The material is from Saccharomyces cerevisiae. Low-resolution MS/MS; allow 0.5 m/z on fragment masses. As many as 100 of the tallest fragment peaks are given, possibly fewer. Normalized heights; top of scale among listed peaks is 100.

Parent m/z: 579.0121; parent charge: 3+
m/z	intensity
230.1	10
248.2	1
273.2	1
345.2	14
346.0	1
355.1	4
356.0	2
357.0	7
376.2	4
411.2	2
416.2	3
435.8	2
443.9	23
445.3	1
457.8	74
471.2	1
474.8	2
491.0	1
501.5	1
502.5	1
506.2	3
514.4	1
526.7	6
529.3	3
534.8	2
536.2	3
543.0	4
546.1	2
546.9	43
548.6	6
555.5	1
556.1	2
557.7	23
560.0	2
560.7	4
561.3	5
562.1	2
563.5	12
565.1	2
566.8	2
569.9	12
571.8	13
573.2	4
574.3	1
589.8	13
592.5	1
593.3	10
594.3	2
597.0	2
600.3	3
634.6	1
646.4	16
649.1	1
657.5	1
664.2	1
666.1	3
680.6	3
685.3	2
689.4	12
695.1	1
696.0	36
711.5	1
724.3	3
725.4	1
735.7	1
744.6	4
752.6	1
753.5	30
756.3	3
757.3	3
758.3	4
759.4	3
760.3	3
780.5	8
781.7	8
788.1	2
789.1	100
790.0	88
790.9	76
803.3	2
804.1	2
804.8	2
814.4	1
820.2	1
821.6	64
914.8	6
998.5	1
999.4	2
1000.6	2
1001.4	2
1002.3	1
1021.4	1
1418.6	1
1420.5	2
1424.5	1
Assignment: (tmt)-DVLK(tmt)PMGC(cam)K(tmt)
Reliability: secure, 99%
Modified residues: a TMT 6/10/11-plex tag on the N-terminus, a TMT 6/10/11-plex tag on K4, carbamidomethylation on C8 and a TMT 6/10/11-plex tag on K9
Theoretical neutral mass: 1734.0141 Da
Intensity explained: 35%
From protein: Pentafunctional AROM polypeptide (ARO1, P08566)
Taxon: Saccharomyces cerevisiae
Measured neutral mass: 1734.014 Da
Assignments:
345.2: b1
376.2: y1
411.2: y5^2
416.2: a2
457.8: b4^2
529.3: a3
536.2: y2
557.7: b3
571.8: b6^2
573.2: p-H2O^3
589.8: y6^2
593.3: y3
594.3: y3 isotope
646.4: y7^2
680.6: b8^2
696.0: y8^2
724.3: y4
725.4: y4 isotope
821.6: y5
914.8: b4